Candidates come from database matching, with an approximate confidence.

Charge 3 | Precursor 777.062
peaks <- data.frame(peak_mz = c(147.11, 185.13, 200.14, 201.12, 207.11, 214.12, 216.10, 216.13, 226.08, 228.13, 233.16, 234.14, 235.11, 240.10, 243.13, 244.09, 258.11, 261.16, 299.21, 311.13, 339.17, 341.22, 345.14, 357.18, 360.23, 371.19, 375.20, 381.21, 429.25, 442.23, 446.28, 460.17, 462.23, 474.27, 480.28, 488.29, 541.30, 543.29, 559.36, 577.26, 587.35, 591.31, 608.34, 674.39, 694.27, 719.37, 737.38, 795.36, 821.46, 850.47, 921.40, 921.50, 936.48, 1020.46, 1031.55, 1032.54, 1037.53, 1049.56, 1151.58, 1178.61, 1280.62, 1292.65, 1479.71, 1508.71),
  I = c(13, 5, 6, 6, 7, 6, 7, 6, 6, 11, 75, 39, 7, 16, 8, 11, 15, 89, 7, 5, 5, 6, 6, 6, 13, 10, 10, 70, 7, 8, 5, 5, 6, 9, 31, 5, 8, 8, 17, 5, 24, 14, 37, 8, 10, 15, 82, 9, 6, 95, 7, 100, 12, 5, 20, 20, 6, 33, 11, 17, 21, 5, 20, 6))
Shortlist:
#1 LFVGGLSFDTNEQALEQVFSK - 0.99
Chemical formula: C106H161N25O34
Explained intensity: 93%
Bond coverage: 18 of 20
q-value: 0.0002
Protein match: Cold-inducible RNA-binding protein (Cirbp, P60824)
Residues: 8-28
Taxon: Mus musculus
Observed mass: 2328.164 Da
Labelled peaks: 147.11 y1; 185.13 int AL; 200.14 int QV-CO; 201.12 int LS; 207.11 int SF-CO; 214.12 int VGG; 216.10 int TN; 216.13 y2-H2O; 226.08 int NE-H2O; 228.13 int QV; 233.16 a2; 234.14 y2; 235.11 int SF; 240.10 int EQ-H2O; 243.13 int LE; 244.09 int NE; 258.11 int EQ; 261.16 b2; 339.17 int EQV-H2O; 345.14 int TNE; 357.18 int EQV; 360.23 b3; 371.19 int LEQ; 375.20 int QVF; 381.21 y3; 442.23 int EQAL; 446.28 a5; 460.17 int DTNE; 462.23 int QVFS; 474.27 b5; 480.28 y4; 559.36 a6; 587.35 b6; 591.31 y5-NH3; 608.34 y5; 674.39 b7; 719.37 y6-H2O; 737.38 y6; 821.46 b8; 850.47 y7; 921.50 y8; 936.48 b9; 1031.55 y9-H2O; 1032.54 y9-NH3; 1037.53 b10; 1049.56 y9; 1151.58 b11; 1178.61 y10; 1280.62 b12; 1292.65 y11; 1479.71 b14; 1508.71 y13

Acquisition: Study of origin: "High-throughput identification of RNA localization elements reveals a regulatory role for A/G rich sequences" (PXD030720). Source organism: Mus musculus. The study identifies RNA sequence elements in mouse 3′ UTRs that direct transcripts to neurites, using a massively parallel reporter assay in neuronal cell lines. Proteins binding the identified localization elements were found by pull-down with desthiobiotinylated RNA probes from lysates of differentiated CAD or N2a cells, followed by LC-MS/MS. Recorded for this sample: material: RNA pull-down eluate from differentiated neuronal cell lysate; extract: desthiobiotinylated RNA affinity purification. enzyme=trypsin. MS/MS acquired on Q Exactive HF. The software merged each recognised isotope cluster into one peak at charge 1.